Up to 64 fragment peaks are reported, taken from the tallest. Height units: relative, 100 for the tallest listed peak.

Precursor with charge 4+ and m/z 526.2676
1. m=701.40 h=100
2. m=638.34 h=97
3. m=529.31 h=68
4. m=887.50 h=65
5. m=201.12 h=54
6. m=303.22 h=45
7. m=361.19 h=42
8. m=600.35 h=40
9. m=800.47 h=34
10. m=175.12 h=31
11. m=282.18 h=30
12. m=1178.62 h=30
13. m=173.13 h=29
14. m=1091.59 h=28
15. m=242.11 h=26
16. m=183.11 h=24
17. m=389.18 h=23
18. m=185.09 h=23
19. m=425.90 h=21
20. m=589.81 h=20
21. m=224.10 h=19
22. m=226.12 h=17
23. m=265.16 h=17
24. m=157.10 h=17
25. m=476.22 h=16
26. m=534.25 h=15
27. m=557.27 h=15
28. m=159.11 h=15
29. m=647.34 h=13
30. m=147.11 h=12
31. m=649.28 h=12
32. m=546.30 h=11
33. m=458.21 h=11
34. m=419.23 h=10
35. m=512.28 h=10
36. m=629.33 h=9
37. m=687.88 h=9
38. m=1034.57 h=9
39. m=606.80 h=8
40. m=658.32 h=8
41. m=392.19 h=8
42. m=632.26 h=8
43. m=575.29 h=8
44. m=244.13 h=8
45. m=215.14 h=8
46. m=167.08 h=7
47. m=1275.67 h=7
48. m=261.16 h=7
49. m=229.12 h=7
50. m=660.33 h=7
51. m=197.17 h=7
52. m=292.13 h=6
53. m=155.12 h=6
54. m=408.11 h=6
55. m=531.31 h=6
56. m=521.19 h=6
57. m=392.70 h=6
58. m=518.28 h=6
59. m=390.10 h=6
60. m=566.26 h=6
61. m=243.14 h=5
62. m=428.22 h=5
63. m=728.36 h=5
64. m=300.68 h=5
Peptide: KLEM(+31.99)DLKDLEAHIDSANK (long shot)
Measured neutral mass: 2101.041 Da
Assigned peaks: 147.11 is y1+; 244.13 is y2-NH3+; 261.16 is y2+; 392.70 is y7++; 419.23 is y4+; 428.22 is y8++; 534.25 is b4+; 606.80 is y11++; 629.33 is y6-H2O+; 632.26 is b5-NH3+; 647.34 is y6+; 649.28 is b5+; 728.36 is b12++

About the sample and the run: Sample origin: Homo sapiens. The sample: material: primary hepatic stellate cells; treatment: recombinant His-tagged TSG-6; time: 2 h; extract: anti-His tag co-immunoprecipitation. The proteins underwent trypsin digestion. Fragmentation by HCD; spectra measured on Orbitrap Fusion.